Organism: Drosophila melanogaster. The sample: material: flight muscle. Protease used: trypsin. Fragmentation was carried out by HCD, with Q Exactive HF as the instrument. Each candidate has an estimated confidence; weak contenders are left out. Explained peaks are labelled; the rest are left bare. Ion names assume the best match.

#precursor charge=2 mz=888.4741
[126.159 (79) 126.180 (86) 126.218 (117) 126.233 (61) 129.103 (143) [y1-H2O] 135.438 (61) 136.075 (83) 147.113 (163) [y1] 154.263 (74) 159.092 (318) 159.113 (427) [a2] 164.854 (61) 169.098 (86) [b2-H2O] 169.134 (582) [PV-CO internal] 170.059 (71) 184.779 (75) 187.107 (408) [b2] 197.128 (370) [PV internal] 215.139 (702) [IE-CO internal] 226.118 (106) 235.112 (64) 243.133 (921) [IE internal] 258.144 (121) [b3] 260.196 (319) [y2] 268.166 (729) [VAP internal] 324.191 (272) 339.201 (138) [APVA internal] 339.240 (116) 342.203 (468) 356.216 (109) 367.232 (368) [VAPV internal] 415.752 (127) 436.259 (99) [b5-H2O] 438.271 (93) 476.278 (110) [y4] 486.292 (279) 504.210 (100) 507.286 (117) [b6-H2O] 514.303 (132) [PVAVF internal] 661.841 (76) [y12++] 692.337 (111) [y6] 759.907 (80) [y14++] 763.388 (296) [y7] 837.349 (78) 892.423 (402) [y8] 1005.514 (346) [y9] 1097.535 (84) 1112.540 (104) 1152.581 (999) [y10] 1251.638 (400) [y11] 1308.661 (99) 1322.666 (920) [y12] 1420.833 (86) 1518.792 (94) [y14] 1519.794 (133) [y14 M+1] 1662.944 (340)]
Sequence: SVAPVAVFIEASETDLK
Chance of being right: 99%
Runners-up: n/a
Mods: none
Precursor mass error: -0.9 ppm
Bond coverage: 12 of 16
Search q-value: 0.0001
Source protein: Eukaryotic translation initiation factor 4G1, isoform B (eIF4G1, A8DZ29)
Protein's organism: Drosophila melanogaster